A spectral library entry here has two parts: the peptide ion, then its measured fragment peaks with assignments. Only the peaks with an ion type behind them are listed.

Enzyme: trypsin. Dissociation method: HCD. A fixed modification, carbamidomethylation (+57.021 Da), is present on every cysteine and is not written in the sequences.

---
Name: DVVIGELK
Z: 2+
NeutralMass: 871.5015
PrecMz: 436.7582
mz: [187.108,658.414,559.344,215.102,446.260,260.197,300.156,147.113,185.165,399.224,213.160,371.230,314.172,187.072,242.186,171.112,413.241,143.118,541.335,389.240,270.181,243.134,215.138,159.075]
RelativeIntensity: [999,425,399,321,304,249,170,142,119,95,79,69,37,35,35,33,31,26,25,22,20,19,17,12]
ion: ["a(2)+","y(6)+","y(5)+","b(2)+","y(4)+","y(2)+","IGE internal","y(1)+","VI-CO internal","VIGE internal","VI internal","y(3)-H2O+","b(3)+","GE internal","y(2)-H2O+","IG internal","IGEL internal","IG-CO internal","y(5)-H2O+","y(3)+","VIG internal","EL internal","EL-CO internal","GE-CO internal"]
Certainty: 0.99

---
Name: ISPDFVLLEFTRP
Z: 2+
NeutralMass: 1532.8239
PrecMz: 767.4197
mz: [875.498,762.414,360.155,213.087,974.566,649.331,1121.631,459.224,520.288,1333.721,1236.662,572.310,201.123,185.092,173.129,447.186,373.219,300.119,272.171,659.339,610.330,1420.739,667.365,609.833,685.396,534.269,247.145,263.103,641.329,362.170,1218.649,213.160,857.490,277.117,219.149,560.273]
RelativeIntensity: [999,728,566,520,453,446,316,292,286,262,234,139,132,123,114,92,88,87,73,66,56,52,50,50,42,40,39,37,36,35,34,33,30,21,21,20]
ion: ["y(7)+","y(6)+","PDF internal","PD internal","y(8)+","y(5)+","y(9)+","PDFV internal","y(4)+","y(11)+","y(10)+","PDFVL internal","b(2)+","SP internal","a(2)+","SPDF internal","y(3)+","SPD internal","y(2)+","b(6)+","y(10)-H2O++ isotope","y(12)+","y(11)++","y(10)-H2O++","PDFVLL internal","EFTR internal","FV internal","DF internal","b(6)-H2O+","DFV internal","y(10)-H2O+","VL internal","y(7)-H2O+","EF internal","FV-CO internal","b(5)+"]
Certainty: 0.99